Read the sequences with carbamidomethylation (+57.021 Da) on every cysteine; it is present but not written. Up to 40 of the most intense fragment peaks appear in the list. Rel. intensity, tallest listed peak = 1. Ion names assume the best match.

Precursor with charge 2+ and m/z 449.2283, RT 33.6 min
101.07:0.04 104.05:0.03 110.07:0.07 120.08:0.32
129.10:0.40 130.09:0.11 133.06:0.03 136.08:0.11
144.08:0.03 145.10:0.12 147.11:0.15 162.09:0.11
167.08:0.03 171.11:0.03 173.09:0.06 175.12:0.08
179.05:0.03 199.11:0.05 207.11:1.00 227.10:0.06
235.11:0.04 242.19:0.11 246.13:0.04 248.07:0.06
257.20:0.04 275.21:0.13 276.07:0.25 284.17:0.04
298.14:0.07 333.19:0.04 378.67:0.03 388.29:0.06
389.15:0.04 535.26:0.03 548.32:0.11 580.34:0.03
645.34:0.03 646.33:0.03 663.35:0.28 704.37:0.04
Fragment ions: 147.11 y1 +K, 275.21 y2 +K, 388.29 y3 +L, 548.32 y4 +C, 663.35 y5 +N(deam), 235.11 b2 +SF, 129.10 y1-H2O, 130.09 y1-NH3, 257.20 y2-H2O, 646.33 y5-NH3, 207.11 a2, 242.19 internal LK, 248.07 internal N(deam)C-CO, 276.07 internal N(deam)C, 389.15 internal N(deam)CL, 120.08 imm F
Call: SFN(deam)CLKK
Confidence in the match: 0.99
Formula: C39H64N10O12S
Theoretical neutral mass: 896.4426 Da
Error: -0.6 ppm
Cleavages seen: 5 of 6
Taxon: Fusobacterium nucleatum
Precursor neutral mass: 896.442 Da

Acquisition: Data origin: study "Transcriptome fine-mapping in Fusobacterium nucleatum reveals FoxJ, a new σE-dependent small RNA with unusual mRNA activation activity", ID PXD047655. The sample was prepared from Fusobacterium nucleatum subsp. nucleatum ATCC 23726. Recorded for this sample: strain: ATCC 23726; material: cells; genome: NZ_CP028109.1. Protein digestion was performed with trypsin. Precursors were fragmented using HCD; instrument: Orbitrap Fusion.